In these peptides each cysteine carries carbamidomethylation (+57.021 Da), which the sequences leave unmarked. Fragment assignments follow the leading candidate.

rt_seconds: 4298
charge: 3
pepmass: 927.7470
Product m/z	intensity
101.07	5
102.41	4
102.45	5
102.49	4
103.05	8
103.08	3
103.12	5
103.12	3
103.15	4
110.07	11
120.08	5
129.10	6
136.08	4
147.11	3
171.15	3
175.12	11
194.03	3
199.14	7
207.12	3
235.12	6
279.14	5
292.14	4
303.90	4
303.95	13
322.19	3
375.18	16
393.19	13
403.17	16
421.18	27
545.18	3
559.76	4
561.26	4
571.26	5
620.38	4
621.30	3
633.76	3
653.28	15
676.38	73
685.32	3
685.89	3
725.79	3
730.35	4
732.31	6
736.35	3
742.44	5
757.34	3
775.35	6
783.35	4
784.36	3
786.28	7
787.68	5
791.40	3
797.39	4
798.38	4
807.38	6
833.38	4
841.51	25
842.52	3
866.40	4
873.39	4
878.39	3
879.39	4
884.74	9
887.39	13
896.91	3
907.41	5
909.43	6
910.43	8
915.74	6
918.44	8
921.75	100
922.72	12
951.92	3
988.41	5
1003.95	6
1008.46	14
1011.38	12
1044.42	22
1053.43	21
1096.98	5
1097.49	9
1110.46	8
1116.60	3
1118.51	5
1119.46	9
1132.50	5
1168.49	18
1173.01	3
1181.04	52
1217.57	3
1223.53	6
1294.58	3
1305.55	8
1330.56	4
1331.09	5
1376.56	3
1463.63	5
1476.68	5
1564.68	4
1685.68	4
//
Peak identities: y(1) at 175.12, y(2) at 322.19, y(6) at 676.38, y(7) at 791.40, y(9) at 1008.46, y(10) at 1168.49, y(11) at 1305.55, y(11) 2+ at 653.28, y(12) at 1376.56, y(13) at 1463.63, y(13) 2+ at 732.31, y(14) at 1564.68, y(18) 2+ at 1003.95, y(19) 2+ at 1096.98, y(20) 2+ at 1132.50, y(21) 2+ at 1181.04, y(22) 3+ at 833.38, y(24) 3+ at 884.74, b(4) at 421.18, b(7) at 775.35, b(10) at 1118.51, b(10) 2+ at 559.76, b(11) at 1217.57, b(14) at 1476.68, b(15) 2+ at 807.38, b(16) 2+ at 887.39, b(19) 2+ at 1053.43, y(17)-NH3 2+ at 951.92, b(4)-H2O at 403.17, b(6)-H2O at 571.26, b(7)-H2O at 757.34, b(15)-H2O 2+ at 798.38, b(16)-H2O 2+ at 878.39, b(19)-H2O 2+ at 1044.42, a(4) at 393.19, precursor-H2O 3+ at 921.75, int. PH-CO at 207.12, int. PH at 235.12, int. GPH at 292.14, imm. Q at 101.07, imm. H at 110.07, imm. F at 120.08, y(19) 2+ 13C at 1097.49
Call: EGPHPAWSQQVTSAHCGCDPSGLFR
Match probability: 0.99
PTMs: only the fixed ones
Calculated mass: 2780.2184 Da
Backbone bonds with an ion: 17 of 24
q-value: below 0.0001
Taxon: Mus musculus
Precursor neutral mass: 2780.219 Da
Order taken from the database: G2-P3, S8-Q10, G17-C18, P20-L23

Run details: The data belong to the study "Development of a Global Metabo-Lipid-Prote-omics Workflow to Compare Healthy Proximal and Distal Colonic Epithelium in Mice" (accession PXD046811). The biological source of the sample is Mus musculus. The sample: genotype: wild type; health: healthy. Enzyme: trypsin. Acquisition: HCD on Q Exactive HF-X.